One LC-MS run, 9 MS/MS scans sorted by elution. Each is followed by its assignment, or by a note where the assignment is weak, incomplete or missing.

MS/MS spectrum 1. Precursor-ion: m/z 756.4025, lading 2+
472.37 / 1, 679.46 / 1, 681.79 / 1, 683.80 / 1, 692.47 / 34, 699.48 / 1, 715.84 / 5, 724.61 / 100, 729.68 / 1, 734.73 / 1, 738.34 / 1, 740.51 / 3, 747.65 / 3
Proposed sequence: [TMT6plex]-LENQQM[Oxidation]M[Oxidation]K[TMT6plex], 0.60
Neutral mass: 1510.790 Da
Fragment matches: 747.65 -> precursor-H2O++

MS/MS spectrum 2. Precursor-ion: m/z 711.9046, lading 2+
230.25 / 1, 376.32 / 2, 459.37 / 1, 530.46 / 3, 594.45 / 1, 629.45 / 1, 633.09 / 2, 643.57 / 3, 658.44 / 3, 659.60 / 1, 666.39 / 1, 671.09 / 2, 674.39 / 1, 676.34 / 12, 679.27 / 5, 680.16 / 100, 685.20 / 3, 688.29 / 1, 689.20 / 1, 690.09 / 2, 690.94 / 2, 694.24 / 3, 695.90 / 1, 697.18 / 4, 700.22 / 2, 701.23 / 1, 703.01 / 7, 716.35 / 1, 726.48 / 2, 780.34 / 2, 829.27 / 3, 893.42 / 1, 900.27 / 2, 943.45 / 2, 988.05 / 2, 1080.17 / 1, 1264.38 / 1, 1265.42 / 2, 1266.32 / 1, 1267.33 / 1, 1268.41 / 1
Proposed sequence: [TMT6plex]-ASAALGEAM[Oxidation]K[TMT6plex], 0.90
Formula: C55[13C]8H109N13[15N]2O19S
Matched intensity: 11%
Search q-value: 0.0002
Neutral mass: 1421.795 Da
Order taken from the database: A1-A4, G6-E7, A8-M9
Fragment matches: 376.32 -> y(1)+ | 780.34 -> y(5)+ | 530.46 -> b(4)+ | 643.57 -> b(5)+ | 829.27 -> b(7)+ | 703.01 -> precursor-H2O++

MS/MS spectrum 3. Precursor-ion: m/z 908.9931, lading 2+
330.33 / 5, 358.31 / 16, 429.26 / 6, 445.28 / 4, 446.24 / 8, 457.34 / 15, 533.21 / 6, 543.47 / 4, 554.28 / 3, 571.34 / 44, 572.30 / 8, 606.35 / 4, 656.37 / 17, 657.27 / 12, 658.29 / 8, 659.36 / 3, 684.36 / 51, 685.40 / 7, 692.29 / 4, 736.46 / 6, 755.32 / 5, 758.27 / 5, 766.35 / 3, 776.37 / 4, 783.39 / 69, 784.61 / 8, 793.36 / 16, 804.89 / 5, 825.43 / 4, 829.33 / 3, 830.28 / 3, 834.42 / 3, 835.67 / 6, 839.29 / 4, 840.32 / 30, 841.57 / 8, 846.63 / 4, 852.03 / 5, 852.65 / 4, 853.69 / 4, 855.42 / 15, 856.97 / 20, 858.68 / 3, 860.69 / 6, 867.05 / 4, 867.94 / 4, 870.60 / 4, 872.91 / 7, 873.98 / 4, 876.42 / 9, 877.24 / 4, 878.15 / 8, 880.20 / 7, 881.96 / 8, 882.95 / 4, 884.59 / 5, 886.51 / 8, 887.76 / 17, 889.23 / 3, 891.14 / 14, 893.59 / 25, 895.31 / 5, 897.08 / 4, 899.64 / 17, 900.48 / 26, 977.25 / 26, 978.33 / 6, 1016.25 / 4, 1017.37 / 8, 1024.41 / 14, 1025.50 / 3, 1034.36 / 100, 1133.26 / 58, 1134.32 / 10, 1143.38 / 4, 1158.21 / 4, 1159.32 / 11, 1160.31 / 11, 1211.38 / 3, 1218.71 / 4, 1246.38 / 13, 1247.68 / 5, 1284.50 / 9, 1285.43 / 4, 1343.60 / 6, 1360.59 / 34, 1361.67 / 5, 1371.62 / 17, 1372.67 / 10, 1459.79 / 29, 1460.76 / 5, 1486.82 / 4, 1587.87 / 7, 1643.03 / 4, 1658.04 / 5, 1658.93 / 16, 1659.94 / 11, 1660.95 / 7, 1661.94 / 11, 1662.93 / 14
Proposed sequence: [TMT6plex]-QVNIVGPSPYSPSSR, 0.99
Formula: C77[13C]4H130N21[15N]O25
Matched intensity: 58%
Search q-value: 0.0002
Neutral mass: 1815.972 Da
Order taken from the database: P9-Y10, P12-R15
Fragment matches: 446.24 -> y(4)+ | 533.21 -> y(5)+ | 793.36 -> y(7)+ | 880.20 -> y(8)+ | 977.25 -> y(9)+ | 1034.36 -> y(10)+ | 1133.26 -> y(11)+ | 1246.38 -> y(12)+ | 1360.59 -> y(13)+ | 1459.79 -> y(14)+ | 358.31 -> b(1)+ | 457.34 -> b(2)+ | 571.34 -> b(3)+ | 684.36 -> b(4)+ | 783.39 -> b(5)+ | 840.32 -> b(6)+ | 1024.41 -> b(8)+ | 1284.50 -> b(10)+ | 1371.62 -> b(11)+ | 1017.37 -> y(10)-NH3+ | 554.28 -> b(3)-NH3+ | 766.35 -> b(5)-NH3+ | 656.37 -> a(4)+ | 755.32 -> a(5)+ | 572.30 -> b(3)+ M+1 | 685.40 -> b(4)+ M+1 | 978.33 -> y(9)+ M+1 | 1025.50 -> b(8)+ M+1 | 1134.32 -> y(11)+ M+1 | 1285.43 -> b(10)+ M+1 | 1361.67 -> y(13)+ M+1 | 1372.67 -> b(11)+ M+1 | 1460.76 -> y(14)+ M+1

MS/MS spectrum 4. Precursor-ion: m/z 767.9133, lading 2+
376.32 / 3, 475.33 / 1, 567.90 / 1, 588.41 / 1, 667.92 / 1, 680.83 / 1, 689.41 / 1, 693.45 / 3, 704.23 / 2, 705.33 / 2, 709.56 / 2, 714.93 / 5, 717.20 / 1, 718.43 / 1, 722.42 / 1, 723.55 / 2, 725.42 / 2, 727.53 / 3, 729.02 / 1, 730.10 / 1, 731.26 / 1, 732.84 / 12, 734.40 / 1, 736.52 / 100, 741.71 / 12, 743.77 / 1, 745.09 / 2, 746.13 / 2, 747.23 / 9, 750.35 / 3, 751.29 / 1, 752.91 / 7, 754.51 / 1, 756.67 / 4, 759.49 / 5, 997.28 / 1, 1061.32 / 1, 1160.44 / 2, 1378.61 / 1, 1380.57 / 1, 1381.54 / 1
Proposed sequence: [TMT6plex]-DM[Oxidation]EYYLVK[TMT6plex], 0.65
Neutral mass: 1533.812 Da
Fragment matches: 376.32 -> y(1)+

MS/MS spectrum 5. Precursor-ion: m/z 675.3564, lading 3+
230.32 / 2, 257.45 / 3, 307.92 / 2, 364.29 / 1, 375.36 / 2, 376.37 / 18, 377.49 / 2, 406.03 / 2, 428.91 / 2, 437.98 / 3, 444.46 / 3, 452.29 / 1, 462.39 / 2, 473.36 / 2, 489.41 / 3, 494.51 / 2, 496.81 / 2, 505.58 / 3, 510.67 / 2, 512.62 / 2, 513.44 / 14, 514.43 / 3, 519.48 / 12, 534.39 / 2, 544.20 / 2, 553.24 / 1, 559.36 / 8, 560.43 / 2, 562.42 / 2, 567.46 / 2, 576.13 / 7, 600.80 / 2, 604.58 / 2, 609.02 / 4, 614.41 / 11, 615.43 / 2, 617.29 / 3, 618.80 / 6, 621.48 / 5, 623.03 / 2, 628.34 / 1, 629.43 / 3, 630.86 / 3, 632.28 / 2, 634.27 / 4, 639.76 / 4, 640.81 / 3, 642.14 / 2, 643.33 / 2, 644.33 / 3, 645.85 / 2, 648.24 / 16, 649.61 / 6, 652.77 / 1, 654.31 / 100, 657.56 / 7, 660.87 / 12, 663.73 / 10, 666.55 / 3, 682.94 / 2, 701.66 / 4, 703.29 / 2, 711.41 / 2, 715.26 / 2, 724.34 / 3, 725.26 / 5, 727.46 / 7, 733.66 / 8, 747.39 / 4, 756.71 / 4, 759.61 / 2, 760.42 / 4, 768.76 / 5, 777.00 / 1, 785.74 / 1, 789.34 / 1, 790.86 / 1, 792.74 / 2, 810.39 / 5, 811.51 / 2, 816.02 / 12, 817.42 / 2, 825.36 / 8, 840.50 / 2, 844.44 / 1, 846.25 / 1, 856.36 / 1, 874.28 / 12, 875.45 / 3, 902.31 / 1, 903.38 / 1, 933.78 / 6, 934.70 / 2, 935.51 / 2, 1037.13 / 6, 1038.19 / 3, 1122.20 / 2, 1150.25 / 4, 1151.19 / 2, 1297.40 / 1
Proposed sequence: [TMT6plex]-DVDGSGNYLM[Oxidation]LTHK[TMT6plex], 0.99
Formula: C82[13C]8H144N20[15N]2O28S
Matched intensity: 26%
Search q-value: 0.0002
Neutral mass: 2023.047 Da
Order taken from the database: D1-V2, G4-G6, N7-Y8, L9-M10
Fragment matches: 376.37 -> y(1)+ | 513.44 -> y(2)+ | 614.41 -> y(3)+ | 727.46 -> y(4)+ | 733.66 -> y(11)++ | 444.46 -> b(2)+ | 559.36 -> b(3)+ | 760.42 -> b(6)+ | 519.48 -> b(8)++ | 825.36 -> b(13)++ | 816.02 -> b(13)-H2O++ | 874.28 -> b(7)+ or y(5)+ | 377.49 -> y(1)+ M+1 | 514.43 -> y(2)+ M+1 | 560.43 -> b(3)+ M+1 | 615.43 -> y(3)+ M+1

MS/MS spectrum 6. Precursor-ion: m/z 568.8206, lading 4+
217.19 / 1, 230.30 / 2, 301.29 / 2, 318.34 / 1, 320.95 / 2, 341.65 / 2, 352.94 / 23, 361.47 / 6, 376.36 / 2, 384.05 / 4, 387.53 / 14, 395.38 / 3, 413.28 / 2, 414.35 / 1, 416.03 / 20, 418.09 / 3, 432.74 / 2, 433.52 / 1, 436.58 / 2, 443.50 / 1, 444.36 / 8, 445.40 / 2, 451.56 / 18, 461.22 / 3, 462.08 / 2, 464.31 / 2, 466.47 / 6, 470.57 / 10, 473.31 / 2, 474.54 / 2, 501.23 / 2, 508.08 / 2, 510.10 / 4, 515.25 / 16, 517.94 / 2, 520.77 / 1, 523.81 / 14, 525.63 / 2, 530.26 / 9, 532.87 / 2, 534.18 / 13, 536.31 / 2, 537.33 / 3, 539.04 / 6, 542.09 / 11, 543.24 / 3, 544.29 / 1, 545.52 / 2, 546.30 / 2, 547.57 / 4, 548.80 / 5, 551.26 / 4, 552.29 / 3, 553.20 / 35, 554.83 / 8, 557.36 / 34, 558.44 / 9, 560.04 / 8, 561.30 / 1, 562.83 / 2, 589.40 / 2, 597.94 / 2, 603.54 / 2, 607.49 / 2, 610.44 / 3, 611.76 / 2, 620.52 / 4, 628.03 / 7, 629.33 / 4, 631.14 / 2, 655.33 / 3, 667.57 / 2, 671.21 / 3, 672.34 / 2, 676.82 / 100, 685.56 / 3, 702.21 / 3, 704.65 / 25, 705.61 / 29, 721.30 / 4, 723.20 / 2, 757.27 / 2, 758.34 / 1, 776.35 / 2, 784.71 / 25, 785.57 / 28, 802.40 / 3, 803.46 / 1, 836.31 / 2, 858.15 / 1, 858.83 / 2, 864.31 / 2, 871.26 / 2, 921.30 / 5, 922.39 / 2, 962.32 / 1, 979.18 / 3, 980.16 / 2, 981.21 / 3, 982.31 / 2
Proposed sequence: [TMT6plex]-TILM[Oxidation]C[Carbamidomethyl]GPLIK[TMT6plex]EETHR, 0.99
Formula: C93[13C]8H172N24[15N]2O28S2
Matched intensity: 48%
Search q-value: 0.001
Neutral mass: 2271.253 Da
Order taken from the database: T1-I2, H14-R15
Fragment matches: 413.28 -> y(3)+ | 542.09 -> y(4)+ | 671.21 -> y(5)+ | 515.25 -> y(6)++ | 628.03 -> y(8)++ | 676.82 -> y(9)++ | 451.56 -> y(9)+++ | 470.57 -> y(10)+++ | 784.71 -> y(11)++ | 523.81 -> y(11)+++ | 444.36 -> b(2)+ | 557.36 -> b(3)+ | 352.94 -> b(4)++ | 981.21 -> b(13)++ | 704.65 -> b(4)+ or y(10)++ | 445.40 -> b(2)+ M+1 | 543.24 -> y(4)+ M+1 | 558.44 -> b(3)+ M+1

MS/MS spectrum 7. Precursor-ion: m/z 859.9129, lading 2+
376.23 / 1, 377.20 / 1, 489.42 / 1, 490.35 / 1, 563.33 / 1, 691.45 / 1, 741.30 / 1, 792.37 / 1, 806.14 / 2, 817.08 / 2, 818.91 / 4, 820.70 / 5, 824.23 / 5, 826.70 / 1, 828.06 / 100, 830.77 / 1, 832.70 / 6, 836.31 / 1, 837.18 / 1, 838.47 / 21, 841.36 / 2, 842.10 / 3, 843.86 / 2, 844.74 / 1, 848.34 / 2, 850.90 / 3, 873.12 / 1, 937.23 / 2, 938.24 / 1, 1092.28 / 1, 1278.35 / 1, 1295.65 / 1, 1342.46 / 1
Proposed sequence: [TMT6plex]-FWQTM[Oxidation]GFSEQGR, 0.90
Formula: C74[13C]4H112N19[15N]O22S
Matched intensity: 1%
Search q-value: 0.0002
Neutral mass: 1717.811 Da
Order taken from the database: F1-R12
Fragment matches: 850.90 -> precursor-H2O++

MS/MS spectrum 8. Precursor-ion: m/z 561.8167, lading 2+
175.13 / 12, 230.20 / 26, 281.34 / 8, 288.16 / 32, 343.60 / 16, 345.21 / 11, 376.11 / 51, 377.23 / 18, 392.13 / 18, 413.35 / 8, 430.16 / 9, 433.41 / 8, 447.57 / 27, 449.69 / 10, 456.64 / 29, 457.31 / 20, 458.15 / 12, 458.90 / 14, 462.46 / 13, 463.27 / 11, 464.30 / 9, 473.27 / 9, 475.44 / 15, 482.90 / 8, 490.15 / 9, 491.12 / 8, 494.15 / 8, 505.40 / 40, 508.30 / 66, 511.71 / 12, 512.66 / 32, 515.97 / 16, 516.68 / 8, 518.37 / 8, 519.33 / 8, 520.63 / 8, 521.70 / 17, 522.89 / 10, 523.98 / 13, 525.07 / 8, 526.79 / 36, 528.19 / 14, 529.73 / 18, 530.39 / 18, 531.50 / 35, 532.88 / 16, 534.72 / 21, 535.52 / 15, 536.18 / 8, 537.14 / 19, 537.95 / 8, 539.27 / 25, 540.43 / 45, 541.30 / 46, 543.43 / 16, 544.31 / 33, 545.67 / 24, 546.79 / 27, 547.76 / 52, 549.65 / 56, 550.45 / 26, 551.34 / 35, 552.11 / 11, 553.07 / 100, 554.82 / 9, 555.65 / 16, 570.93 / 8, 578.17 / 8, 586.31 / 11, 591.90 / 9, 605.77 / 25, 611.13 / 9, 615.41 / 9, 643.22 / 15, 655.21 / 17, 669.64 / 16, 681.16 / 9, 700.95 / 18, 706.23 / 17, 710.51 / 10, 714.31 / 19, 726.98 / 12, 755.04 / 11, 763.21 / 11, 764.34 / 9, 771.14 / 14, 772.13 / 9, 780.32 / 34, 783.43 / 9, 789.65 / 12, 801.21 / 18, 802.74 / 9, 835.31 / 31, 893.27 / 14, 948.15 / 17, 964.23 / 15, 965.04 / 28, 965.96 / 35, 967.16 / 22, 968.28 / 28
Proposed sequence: [TMT6plex]-INWASFR, 0.90
Formula: C50[13C]4H80N13[15N]O12
Matched intensity: 11%
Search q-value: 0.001
Neutral mass: 1121.619 Da
Order taken from the database: S5-F6
Fragment matches: 175.13 -> y(1)+ | 780.32 -> y(6)+ | 457.31 -> b(2)+ | 643.22 -> b(3)+ | 714.31 -> b(4)+ | 783.43 -> b(5)-H2O+ | 615.41 -> a(3)+ | 553.07 -> precursor-H2O++

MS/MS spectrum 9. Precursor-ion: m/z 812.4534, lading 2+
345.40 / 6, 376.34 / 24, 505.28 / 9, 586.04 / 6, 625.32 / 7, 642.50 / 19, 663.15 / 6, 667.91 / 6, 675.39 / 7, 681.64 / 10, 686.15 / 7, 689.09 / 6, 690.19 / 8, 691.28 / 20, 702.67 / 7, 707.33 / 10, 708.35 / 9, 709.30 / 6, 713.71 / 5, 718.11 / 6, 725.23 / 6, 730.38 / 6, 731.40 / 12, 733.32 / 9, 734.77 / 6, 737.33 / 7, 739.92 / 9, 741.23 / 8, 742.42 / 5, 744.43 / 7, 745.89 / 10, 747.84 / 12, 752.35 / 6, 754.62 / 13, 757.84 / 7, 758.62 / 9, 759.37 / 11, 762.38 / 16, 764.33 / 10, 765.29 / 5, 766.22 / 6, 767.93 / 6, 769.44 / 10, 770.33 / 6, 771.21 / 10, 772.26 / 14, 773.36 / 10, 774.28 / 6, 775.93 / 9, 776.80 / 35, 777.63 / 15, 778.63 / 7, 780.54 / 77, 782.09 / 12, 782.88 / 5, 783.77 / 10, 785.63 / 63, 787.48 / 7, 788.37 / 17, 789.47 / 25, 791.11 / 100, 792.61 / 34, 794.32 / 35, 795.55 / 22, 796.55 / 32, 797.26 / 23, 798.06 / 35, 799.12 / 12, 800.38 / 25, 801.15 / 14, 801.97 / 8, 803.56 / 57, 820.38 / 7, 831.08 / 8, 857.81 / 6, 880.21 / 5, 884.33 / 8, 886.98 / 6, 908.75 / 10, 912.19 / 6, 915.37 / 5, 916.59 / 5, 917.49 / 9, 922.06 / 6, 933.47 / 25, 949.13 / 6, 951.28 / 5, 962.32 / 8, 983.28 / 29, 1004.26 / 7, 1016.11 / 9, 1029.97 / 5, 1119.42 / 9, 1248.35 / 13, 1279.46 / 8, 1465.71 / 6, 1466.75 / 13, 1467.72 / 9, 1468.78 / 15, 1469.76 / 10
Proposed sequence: [TMT6plex]-DSSTSLIWEK[TMT6plex], 0.90
Formula: C67[13C]8H120N14[15N]2O23
Matched intensity: 14%
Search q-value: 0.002
Neutral mass: 1622.892 Da
Order taken from the database: S2-S5
Fragment matches: 376.34 -> y(1)+ | 505.28 -> y(2)+ | 691.28 -> y(3)+ | 917.49 -> y(5)+ | 1279.46 -> y(9)+ | 707.33 -> b(5)+ | 820.38 -> b(6)+ | 933.47 -> b(7)+ | 1119.42 -> b(8)+ | 787.48 -> y(4)-NH3+ | 915.37 -> b(7)-H2O+ | 803.56 -> precursor-H2O++

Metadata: The sample was prepared from Homo sapiens. Recorded for this sample: run type: fraction series; material: hiPSC-derived pancreatic endocrine cells and adult pancreatic islets (mixed in TMT pool); extract: basic pH reversed-phase peptide fraction. Enzymatic digestion was performed using trypsin. Data were collected with CID fragmentation on Orbitrap Fusion. Expect fragment mass errors of up to 0.5 m/z.